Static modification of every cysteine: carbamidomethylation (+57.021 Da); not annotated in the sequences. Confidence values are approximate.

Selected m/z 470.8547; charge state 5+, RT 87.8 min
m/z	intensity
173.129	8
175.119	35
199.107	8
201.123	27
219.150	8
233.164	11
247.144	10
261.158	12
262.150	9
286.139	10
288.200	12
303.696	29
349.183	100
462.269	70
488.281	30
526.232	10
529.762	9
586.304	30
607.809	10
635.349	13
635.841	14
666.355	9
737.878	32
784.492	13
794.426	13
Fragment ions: y1 +R (175.119); y2 +S (262.150); y3 +S (349.183); y4 +L (462.269); y6 +GF (666.355); b2 +IF (261.158); b10++ (586.304); b11++ +V (635.841); b13++ +FG (737.878); b14++ +L (794.426); a2 (233.164); int(LS-CO) (173.129); int(LS) (201.123); int(VF-CO) (219.150); int(VF) (247.144)
Candidate: IFITHLHGDHVFGLPGFLSSR
Certainty: confident
Modifications: none
Formula: C111H164N30O27
Calculated monoisotopic mass: 2349.2382 Da
Precursor mass error: -0.5 ppm
Matched intensity: 73%
Neutral mass: 2349.237 Da
Residues the ladder does not order: I1-F2, I3-H10, F12-G13, G16-F17

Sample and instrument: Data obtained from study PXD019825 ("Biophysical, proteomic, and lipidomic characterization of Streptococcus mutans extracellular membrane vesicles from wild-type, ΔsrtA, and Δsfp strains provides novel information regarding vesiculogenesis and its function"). The sample material stems from Streptococcus mutans serotype C. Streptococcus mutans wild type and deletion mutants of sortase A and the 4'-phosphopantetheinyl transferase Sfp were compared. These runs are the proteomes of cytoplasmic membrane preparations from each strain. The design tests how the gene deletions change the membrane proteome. Bligh and Dyer protein extraction, trypsin/Lys-C digestion, nanoLC on C18 with a 260 min gradient, Q Exactive HF Orbitrap, label-free, data-dependent acquisition. Recorded for this sample: material: cytoplasmic membrane; medium: Terleckyj defined medium; genotype: srtA deletion. Protein digestion was performed with trypsin. Acquired on Q Exactive HF.